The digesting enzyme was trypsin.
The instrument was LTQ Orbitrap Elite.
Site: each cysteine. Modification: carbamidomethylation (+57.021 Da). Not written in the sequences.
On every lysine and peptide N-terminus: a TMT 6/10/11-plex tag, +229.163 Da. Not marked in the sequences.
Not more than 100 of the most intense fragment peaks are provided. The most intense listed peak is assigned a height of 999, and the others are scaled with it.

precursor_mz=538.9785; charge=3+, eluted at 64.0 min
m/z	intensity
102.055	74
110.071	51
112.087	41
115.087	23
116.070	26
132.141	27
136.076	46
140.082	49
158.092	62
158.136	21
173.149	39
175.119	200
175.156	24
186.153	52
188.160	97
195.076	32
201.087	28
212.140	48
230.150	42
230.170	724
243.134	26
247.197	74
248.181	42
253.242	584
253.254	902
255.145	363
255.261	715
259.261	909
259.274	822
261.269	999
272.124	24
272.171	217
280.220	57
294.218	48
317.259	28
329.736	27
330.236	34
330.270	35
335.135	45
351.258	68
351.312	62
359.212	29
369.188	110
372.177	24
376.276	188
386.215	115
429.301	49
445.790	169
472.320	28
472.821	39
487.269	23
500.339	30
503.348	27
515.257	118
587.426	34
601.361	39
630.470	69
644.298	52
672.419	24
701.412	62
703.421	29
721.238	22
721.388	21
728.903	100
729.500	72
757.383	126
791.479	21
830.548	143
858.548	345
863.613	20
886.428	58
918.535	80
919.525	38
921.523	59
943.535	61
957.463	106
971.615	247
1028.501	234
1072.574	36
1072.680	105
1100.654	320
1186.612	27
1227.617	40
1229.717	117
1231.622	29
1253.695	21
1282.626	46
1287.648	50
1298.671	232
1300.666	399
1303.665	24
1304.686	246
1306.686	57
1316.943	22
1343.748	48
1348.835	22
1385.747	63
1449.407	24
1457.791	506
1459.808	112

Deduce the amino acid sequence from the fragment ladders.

The precursor sits at m/z 538.9785 with charge 3+, so the neutral mass is 1613.914 Da.

The y series goes from the C-terminus, and its starting value is water plus a proton (19.018):
y1 175.119: +156.101 = R
y2 272.171: +97.052 = P
y3 386.215: +114.044 = N
y4 515.257: +129.042 = E
y5 644.298: +129.041 = E
y6 757.383: +113.085 = L/I
y7 886.428: +129.045 = E
y8 957.463: +71.035 = A
y9 1028.501: +71.038 = A
From the last y ion up to MH+: 586.42 = K(+229.16) with the terminal +229.16

b ladder from the N-terminus, baseline proton = 1.007:
b1 587.426: +586.419 = K(+229.16) with the terminal +229.16
b3 729.500: +142.074 = a gap consistent with A + A
b4 858.548: +129.048 = E
b? 1229.717: +371.169 = a gap (residues unknown)
b? 1343.748: +114.031 = N
Between the last b ion and the whole peptide (MH+ - H2O): 253.16 = a gap that fits P + R (order open)

We match the spectrum to KAAELEENPR, calculated mass 1613.914 Da. These steps cannot tell L from I.

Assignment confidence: 0.99
Identified fragments: 102.055: immonium E, 112.087: immonium R-NH3, 158.092: y1-NH3, 175.119: y1, 230.170: intact tag, 255.145: y2-NH3, 272.124: int AAE, 272.171: y2, 294.218: b1++, 329.736: b2++, 369.188: y3-NH3, 372.177: int ELE, 386.215: y3, 515.257: y4, 587.426: b1, 630.470: a2, 644.298: y5, 729.500: b3, 757.383: y6, 830.548: a4, 858.548: b4, 886.428: y7, 957.463: y8, 1028.501: y9, 1229.717: b7, 1343.748: b8